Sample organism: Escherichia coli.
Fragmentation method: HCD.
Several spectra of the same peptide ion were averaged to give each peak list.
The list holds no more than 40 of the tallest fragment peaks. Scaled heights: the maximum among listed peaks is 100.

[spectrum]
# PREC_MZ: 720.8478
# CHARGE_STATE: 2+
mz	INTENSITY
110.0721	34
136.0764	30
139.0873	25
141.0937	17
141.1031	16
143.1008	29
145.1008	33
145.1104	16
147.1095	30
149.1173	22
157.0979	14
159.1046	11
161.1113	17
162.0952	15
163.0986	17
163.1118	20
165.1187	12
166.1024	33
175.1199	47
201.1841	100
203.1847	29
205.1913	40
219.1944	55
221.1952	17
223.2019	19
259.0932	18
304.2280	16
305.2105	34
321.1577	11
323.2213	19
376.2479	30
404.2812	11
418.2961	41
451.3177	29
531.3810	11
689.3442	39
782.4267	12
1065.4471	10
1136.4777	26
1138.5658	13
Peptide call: (itraq8)-ATC(cam)DGFFYR - 90%
Formula: C58[13C]7H93N16[15N]O18S
Matched intensity: 20%
From protein: Thioredoxin reductase (trxB, P0A9P4)
Position in protein: 137-145
Species: Escherichia coli
Peak assignments: 175.1199 -> y1, 689.3442 -> y5, 1065.4471 -> y8, 376.2479 -> b1, 321.1577 -> y2-NH3, 136.0764 -> imm. Y, 305.2105 -> cleaved tag